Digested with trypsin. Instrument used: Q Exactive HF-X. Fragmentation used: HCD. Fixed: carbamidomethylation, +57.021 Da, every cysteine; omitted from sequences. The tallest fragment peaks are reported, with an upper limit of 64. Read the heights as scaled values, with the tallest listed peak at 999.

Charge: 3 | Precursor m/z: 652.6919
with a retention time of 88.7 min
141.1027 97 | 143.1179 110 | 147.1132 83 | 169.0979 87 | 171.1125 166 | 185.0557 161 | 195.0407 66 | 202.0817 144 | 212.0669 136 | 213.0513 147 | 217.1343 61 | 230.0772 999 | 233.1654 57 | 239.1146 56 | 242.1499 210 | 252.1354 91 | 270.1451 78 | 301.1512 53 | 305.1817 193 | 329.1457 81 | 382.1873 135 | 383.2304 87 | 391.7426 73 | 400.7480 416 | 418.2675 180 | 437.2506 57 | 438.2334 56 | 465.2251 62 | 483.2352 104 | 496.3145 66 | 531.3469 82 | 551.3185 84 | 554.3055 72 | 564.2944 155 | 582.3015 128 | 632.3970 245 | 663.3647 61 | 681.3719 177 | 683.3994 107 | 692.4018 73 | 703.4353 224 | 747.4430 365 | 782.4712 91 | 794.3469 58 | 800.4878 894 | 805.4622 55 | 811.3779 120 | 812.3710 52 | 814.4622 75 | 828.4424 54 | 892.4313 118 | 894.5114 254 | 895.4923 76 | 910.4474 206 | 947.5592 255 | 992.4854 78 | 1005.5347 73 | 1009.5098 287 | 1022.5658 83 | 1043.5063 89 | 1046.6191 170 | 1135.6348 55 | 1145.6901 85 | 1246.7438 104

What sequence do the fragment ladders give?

The precursor has m/z 652.6919 and charge 3+, which gives a neutral mass of 1955.054 Da.

y fragments, read from the C-terminus, starting with one water and one proton (19.018):
y1 147.1132: +128.0954 = K
y3 305.1817: +158.0685 = a gap that fits A + S, or G + T (order open)
y4 418.2675: +113.0858 = L/I
y5 531.3469: +113.0794 = L/I
y6 632.3970: +101.0501 = T
y7 703.4353: +71.0383 = A
y8 800.4878: +97.0525 = P
y9 947.5592: +147.0714 = F
y10 1046.6191: +99.0599 = V
y11 1145.6901: +99.0710 = V
y12 1246.7438: +101.0537 = T
Last y ion to whole peptide (MH+): 709.32 = a gap of unknown composition

The b ladder begins at 1.007 (a proton) and is read from the N-terminus:
b2 230.0772: +229.0699 = a gap that fits D + N (order open)
b3 329.1457: +99.0685 = V
b ion 811.3779: +482.2322 = a gap of unknown composition
b ion 910.4474: +99.0695 = V
b ion 1009.5098: +99.0624 = V

Given the precursor mass, the b ion at 329.1457 and the y ion at 1246.7438 break bonds that are 381.18 apart: a gap of unknown composition

So far the sequence reads [229.0699]V[381.18]TVVFPATLL[158.0685]K, with masses in place of the unread parts. I and L are not distinguished.

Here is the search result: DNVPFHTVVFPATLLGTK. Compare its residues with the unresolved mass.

- DN: calculated 229.070, observed 229.0699
- PFH: calculated 381.180, observed 381.18
- GT: calculated 158.069, observed 158.0685
The peptide's calculated mass is 1955.052 Da.

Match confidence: 99%
Annotated peaks:
y1 +K: 147.1132
y3 +GT: 305.1817
y4 +L: 418.2675
y5 +L: 531.3469
y6 +T: 632.3970
y7 +A: 703.4353
y8 +P: 800.4878
y8++: 400.7480
y9 +F: 947.5592
y10 +V: 1046.6191
y11 +V: 1145.6901
y12 +T: 1246.7438
y13++ +H: 692.4018
y15++ +PF: 814.4622
b2 +DN: 230.0772
b3 +V: 329.1457
b7: 811.3779
b8 +V: 910.4474
b9 +V: 1009.5098
y8-H2O: 782.4712
y8-H2O++: 391.7426
y13-H2O++: 683.3994
y15-H2O++: 805.4622
b2-H2O: 212.0669
b2-NH3: 213.0513
b7-NH3: 794.3469
b8-H2O: 892.4313
b9-NH3: 992.4854
a2: 202.0817
a3: 301.1512
internal PA-CO: 141.1027
internal PA: 169.0979
internal HT: 239.1146
internal PAT-H2O: 252.1354
internal PAT: 270.1451
internal PFH: 382.1873
internal PATL: 383.2304
internal HTVV: 437.2506
internal PFHT: 483.2352
internal PATLL: 496.3145
internal PFHTV: 582.3015
internal PFHTVV: 681.3719
Likely co-fragmented peptide: AVLQFPVIGSFK (2+, m/z 653.38): b2 171.1125, y4 438.2334, y5 551.3185, y7 747.4430, y8 894.5114, y9 1022.5658